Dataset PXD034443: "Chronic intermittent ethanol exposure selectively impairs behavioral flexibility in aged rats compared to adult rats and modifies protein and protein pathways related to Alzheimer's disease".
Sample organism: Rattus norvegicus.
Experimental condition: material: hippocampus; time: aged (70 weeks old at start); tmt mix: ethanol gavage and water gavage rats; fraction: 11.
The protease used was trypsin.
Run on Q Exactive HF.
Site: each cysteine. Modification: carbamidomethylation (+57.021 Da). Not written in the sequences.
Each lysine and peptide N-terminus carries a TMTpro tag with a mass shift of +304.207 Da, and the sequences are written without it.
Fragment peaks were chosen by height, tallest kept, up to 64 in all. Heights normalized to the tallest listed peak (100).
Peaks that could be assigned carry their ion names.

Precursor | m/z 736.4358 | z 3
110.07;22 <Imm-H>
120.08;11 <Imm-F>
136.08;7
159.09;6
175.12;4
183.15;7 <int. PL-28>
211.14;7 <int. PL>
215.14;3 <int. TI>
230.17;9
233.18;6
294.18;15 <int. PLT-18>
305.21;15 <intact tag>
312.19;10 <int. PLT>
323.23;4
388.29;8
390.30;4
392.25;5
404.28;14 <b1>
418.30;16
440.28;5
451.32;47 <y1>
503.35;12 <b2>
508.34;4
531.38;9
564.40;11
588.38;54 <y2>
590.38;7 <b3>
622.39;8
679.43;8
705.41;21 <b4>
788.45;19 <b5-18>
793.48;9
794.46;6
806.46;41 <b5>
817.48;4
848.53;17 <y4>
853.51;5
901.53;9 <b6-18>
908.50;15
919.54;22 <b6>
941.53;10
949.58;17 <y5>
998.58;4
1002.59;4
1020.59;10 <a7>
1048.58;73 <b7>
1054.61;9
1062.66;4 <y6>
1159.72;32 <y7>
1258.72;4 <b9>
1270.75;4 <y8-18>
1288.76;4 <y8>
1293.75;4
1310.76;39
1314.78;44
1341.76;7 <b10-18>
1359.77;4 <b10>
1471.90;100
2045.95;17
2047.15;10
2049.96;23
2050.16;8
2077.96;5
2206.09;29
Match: VVSN(+0.98)TIEPLTLFHK, probability 99%
Chemical formula: C90[13C]14H169N19[15N]4O28 | Matched intensity: 53% | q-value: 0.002 | Order taken from the database: L11-F12